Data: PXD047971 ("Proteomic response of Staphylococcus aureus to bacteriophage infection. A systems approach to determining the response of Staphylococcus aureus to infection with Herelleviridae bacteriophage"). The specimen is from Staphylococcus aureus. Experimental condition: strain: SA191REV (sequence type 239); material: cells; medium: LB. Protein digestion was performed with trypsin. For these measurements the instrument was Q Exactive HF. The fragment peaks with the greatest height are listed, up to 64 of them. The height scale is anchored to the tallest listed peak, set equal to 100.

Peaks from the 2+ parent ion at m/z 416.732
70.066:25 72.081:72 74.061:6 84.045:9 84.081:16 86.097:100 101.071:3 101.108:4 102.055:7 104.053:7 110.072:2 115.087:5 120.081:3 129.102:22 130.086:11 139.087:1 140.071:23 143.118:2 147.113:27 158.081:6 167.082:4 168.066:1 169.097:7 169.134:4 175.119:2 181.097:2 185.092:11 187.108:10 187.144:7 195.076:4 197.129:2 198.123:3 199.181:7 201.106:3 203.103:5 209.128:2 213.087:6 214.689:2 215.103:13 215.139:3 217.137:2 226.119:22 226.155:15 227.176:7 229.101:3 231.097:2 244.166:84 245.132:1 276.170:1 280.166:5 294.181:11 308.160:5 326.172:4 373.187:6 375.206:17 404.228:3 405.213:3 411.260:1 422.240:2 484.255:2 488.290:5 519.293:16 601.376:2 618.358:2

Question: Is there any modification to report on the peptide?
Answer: No, none to report.

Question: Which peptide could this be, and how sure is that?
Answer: VDVPQFK 99%

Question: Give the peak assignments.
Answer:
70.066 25 immonium P
72.081 72 immonium V
74.061 6 ?
84.045 9 immonium Q-NH3
84.081 16 immonium K-NH3
86.097 100 ?
101.071 3 immonium Q
101.108 4 immonium K
102.055 7 ?
104.053 7 ?
110.072 2 ?
115.087 5 ?
120.081 3 immonium F
129.102 22 y1-H2O
130.086 11 y1-NH3
139.087 1 ?
140.071 23 ?
143.118 2 ?
147.113 27 y1
158.081 6 ?
167.082 4 ?
168.066 1 ?
169.097 7 ?
169.134 4 ?
175.119 2 ?
181.097 2 ?
185.092 11 ?
187.108 10 a2
187.144 7 ?
195.076 4 ?
197.129 2 ?
198.123 3 ?
199.181 7 ?
201.106 3 ?
203.103 5 ?
209.128 2 ?
213.087 6 ?
214.689 2 ?
215.103 13 b2
215.139 3 ?
217.137 2 ?
226.119 22 ?
226.155 15 ?
227.176 7 ?
229.101 3 ?
231.097 2 ?
244.166 84 ?
245.132 1 ?
276.170 1 y2-H2O
280.166 5 ?
294.181 11 y2
308.160 5 ?
326.172 4 ?
373.187 6 int PQF
375.206 17 ?
404.228 3 y3-H2O
405.213 3 y3-NH3
411.260 1 ?
422.240 2 y3
484.255 2 ?
488.290 5 ?
519.293 16 y4
601.376 2 ?
618.358 2 y5